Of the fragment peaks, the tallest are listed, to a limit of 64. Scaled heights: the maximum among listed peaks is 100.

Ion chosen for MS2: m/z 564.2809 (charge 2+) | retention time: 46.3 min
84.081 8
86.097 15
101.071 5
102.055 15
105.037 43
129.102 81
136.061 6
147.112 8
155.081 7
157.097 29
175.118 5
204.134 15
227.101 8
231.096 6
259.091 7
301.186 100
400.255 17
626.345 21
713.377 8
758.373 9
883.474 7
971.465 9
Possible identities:
#1 GVEESPEVPGK (prob. 0.99)
PTMs: none
Chemical formula: C48H78N12O19
Calculated monoisotopic mass: 1126.5506 Da
Share of listed intensity explained: 79%
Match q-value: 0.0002
Precursor neutral mass: 1126.547 Da
Stretches of unproven order: G1-V2, P6-E7
Assignments:
84.081 imm K-NH3
102.055 imm E
129.102 a2
147.112 y1
155.081 internal-PG
157.097 b2
204.134 y2
227.101 internal-PE
231.096 internal-EE-CO
259.091 internal-EE
301.186 y3
400.255 y4
626.345 y6
713.377 y7
971.465 y9

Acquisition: Species in the dataset: Macaca mulatta and Rattus norvegicus. Conditions of this sample: material: dorsolateral prefrontal cortex; time: 7 years of age; age group: young; extract: heat-stable fraction, total lysate (unenriched). Enzyme: trypsin. These spectra were measured on Q Exactive.